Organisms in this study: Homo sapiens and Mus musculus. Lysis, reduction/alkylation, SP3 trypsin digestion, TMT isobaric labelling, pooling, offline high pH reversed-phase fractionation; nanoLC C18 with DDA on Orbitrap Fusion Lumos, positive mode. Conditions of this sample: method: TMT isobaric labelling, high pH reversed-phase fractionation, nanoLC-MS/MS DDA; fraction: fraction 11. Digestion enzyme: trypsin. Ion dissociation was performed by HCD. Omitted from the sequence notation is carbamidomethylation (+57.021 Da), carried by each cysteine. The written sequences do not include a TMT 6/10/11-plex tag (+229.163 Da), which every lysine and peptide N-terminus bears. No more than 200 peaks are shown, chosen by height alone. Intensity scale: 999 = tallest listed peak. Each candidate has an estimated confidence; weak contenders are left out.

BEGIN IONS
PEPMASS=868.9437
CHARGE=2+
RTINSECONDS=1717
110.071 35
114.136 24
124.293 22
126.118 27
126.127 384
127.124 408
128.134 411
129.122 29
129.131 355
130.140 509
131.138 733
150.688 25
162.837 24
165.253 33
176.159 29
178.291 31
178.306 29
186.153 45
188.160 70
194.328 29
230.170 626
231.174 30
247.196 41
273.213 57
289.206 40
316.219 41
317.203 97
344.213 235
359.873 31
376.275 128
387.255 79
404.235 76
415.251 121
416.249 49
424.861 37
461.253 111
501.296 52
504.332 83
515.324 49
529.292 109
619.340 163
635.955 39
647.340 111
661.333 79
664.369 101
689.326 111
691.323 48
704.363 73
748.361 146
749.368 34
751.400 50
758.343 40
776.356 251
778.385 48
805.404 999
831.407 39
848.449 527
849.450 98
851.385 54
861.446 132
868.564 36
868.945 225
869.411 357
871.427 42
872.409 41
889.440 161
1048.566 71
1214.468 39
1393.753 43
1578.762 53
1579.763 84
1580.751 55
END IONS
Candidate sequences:
#1 NANCSLPSCQK [99%]
Chemical formula: C65[13C]8H123N19[15N]2O23S2; Calculated monoisotopic mass: 1735.8751 Da; Matched intensity: 68%; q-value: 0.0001; Measured neutral mass: 1735.873 Da
Identified fragments:
376.275: y1
504.332: y2
664.369: y3
751.400: y4
848.449: y5
1048.566: y7
344.213: b1
415.251: b2
529.292: b3
689.326: b4
776.356: b5
889.440: b6
647.340: y3-NH3
758.343: b5-H2O
871.427: b6-H2O
872.409: b6-NH3
316.219: a1
387.255: a2
501.296: a3
661.333: a4
748.361: a5
861.446: a6
868.945: prec++
230.170: cleaved tag
126.118: reporter ion
126.127: reporter ion
127.124: reporter ion
128.134: reporter ion
129.131: reporter ion
130.140: reporter ion
131.138: reporter ion
231.174: cleaved tag M+1
749.368: a5 M+1
849.450: y5 M+1